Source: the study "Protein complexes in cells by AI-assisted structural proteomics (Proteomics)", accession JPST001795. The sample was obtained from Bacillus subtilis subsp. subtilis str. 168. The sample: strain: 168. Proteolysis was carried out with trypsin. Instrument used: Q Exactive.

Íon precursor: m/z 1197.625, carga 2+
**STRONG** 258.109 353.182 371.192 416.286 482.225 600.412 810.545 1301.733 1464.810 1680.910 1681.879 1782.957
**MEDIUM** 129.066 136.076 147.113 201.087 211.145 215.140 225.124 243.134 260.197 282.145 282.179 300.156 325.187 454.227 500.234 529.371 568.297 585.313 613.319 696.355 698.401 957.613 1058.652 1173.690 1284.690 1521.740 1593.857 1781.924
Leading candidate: ELGAELTSEYQDTFPLAIGVLK, 99%
Mods: none; Theoretical neutral mass: 2393.2366 Da; Matched intensity: 80%; Bonds covered: 17 of 21; From protein: Hypoxanthine-guanine phosphoribosyltransferase (hprT, P37472); Position in protein: 22-43; Taxon: Bacillus subtilis
Ions assigned:
810.545,y8+
416.286,y4+
1464.810,y13+
258.109,GAE internal
1301.733,y12+
353.182,b4-H2O+
482.225,b5-H2O+
600.412,y6+
371.192,b4+
500.234,b5+
529.371,y5+
1593.857,y14+
1058.652,y10+
1173.690,y11+
957.613,y9+
260.197,y2+
1781.924,y16+
696.355,b7-H2O+
136.076,immonium Y
225.124,b2-H2O+
201.087,AE internal
613.319,b6+
147.113,y1+
129.066,GA internal
300.156,b3+
282.179,PLA internal
282.145,b3-H2O+
243.134,b2+
211.145,PL internal
215.140,a2+